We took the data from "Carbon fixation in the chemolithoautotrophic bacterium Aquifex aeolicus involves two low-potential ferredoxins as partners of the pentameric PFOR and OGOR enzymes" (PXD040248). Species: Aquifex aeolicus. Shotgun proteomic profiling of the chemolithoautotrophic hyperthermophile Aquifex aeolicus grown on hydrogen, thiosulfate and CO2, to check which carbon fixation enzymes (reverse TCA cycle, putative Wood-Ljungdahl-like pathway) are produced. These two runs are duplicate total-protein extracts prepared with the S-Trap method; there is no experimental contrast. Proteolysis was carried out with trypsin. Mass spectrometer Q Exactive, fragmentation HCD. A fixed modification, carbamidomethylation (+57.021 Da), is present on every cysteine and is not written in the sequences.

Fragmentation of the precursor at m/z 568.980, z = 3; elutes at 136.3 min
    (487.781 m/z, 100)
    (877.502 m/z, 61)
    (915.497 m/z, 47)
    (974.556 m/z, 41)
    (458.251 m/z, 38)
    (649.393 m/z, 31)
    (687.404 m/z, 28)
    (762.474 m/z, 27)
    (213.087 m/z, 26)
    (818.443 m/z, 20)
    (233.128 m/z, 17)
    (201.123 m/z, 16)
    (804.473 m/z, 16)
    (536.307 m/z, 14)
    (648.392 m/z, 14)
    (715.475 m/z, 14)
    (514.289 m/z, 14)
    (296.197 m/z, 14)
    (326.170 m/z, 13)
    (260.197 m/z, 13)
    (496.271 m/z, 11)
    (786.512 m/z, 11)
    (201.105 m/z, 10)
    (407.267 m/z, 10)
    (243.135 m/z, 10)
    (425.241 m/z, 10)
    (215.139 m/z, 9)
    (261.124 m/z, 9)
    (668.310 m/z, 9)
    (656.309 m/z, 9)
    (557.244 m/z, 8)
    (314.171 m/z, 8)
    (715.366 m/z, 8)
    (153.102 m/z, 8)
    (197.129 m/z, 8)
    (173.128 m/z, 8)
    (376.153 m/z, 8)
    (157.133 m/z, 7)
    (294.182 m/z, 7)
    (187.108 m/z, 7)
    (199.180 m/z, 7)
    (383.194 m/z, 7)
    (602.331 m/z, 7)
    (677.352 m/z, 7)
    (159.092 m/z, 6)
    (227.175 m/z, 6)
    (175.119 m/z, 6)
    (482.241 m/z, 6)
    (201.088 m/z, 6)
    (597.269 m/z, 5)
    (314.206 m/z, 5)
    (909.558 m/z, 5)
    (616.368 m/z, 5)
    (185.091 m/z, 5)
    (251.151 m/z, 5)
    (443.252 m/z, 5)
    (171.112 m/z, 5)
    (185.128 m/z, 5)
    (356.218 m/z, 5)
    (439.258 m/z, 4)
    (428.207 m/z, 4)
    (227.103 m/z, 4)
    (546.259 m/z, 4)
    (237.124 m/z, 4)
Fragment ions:
y2: 260.197
y5: 616.368
y6: 687.404
y7: 818.443
y8: 915.497
y8²⁺: 458.251
b2: 201.123
b3: 314.206
b3-H2O: 296.197
a2: 173.128
internal IEA: 314.171
internal LIE: 356.218
internal SLIE: 443.252
internal PMAQEV: 656.309
Proposed sequence: ISLIEAYPMAQEVLK
ID confidence: secure
Alternatives: none in contention
Calculated monoisotopic mass: 1703.9168 Da | Explained intensity: 25% | Cleavages seen: 7 of 14 | Source protein: DNA-directed DNA polymerase (dpbF, O67416) | Neutral mass: 1703.918 Da | Order taken from the database: I1-S2, I4-Y7, Q11-V13, L14-K15